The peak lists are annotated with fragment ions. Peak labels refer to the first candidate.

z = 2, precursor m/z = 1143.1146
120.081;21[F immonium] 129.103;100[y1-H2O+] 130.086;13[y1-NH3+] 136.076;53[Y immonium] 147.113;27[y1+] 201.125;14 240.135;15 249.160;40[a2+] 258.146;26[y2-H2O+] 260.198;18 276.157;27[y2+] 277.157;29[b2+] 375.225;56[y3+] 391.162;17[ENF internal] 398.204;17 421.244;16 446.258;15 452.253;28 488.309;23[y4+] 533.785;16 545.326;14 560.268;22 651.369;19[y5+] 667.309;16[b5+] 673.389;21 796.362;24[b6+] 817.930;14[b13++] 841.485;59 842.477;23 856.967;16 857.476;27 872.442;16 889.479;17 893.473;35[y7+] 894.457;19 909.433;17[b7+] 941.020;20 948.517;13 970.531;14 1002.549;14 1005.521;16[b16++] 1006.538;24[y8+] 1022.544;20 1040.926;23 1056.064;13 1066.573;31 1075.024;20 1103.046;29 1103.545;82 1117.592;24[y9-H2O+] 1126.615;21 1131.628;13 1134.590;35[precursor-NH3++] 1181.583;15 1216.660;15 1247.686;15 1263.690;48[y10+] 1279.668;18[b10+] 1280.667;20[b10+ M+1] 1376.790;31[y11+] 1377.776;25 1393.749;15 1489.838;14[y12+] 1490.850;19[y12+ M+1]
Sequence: YLENFEIIKEINQYIVEK
Estimated probability: 99%
Modified residues: none | Monoisotopic mass: 2284.1991 Da | Mass error: +6.8 ppm | Bond coverage: 12 of 17 | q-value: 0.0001 | Protein's organism: Methanococcus maripaludis | Precursor neutral mass: 2284.215 Da | Order not shown by the fragments: Y1-L2, E3-F5, K9-E10, N12-Q13

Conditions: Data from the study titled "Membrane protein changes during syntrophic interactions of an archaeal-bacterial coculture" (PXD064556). The study covers Nitratidesulfovibrio vulgaris str. Hildenborough and Methanococcus maripaludis S2. The sample: treatment: monoculture; material: whole cells; medium: CCMA medium, anaerobic, 37 °C; time: stationary phase. Digestion: trypsin. The instrument was Orbitrap Exploris 480, and the fragmentation method was HCD.